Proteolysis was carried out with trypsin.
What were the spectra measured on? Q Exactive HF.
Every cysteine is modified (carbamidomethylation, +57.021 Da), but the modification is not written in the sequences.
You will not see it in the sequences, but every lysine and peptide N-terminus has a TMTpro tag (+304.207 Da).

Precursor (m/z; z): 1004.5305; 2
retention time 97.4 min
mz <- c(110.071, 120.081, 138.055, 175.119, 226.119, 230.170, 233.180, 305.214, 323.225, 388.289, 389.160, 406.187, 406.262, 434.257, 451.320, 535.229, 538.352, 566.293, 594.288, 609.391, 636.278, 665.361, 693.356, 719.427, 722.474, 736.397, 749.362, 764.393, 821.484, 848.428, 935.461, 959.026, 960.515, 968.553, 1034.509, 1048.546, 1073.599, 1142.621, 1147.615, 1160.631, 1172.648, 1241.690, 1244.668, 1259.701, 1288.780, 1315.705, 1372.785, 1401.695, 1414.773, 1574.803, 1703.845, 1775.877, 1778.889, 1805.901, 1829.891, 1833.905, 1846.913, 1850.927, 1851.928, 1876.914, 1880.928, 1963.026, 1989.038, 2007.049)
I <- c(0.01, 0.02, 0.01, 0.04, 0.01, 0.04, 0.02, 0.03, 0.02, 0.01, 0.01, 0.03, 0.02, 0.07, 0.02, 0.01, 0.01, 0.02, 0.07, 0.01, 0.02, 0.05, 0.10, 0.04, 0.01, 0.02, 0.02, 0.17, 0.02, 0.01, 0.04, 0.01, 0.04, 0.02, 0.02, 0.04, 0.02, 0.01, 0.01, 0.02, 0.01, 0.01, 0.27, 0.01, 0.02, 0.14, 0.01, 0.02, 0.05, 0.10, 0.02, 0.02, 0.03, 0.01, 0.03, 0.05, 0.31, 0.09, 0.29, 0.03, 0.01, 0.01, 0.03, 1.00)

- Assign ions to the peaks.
  175.119 y1+, 305.214 whole tag, 389.160 y3-NH3+, 406.187 y3+, 406.262 a1+, 434.257 b1+, 535.229 y4+, 566.293 a2+, 594.288 b2+, 636.278 y5+, 665.361 a3+, 693.356 b3+, 736.397 a4+, 749.362 y6+, 764.393 b4+, 848.428 y7+, 935.461 y8+, 960.515 b6+, 1048.546 y9+, 1073.599 b7+, 1142.621 b8-H2O+, 1147.615 y10+, 1160.631 b8+, 1241.690 b9-H2O+, 1244.668 y11+, 1259.701 b9+, 1315.705 y12+, 1372.785 b10+, 1414.773 y13+, 1574.803 y14+

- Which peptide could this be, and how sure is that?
  * ECVAPVLSVLTECAR - firm, 99%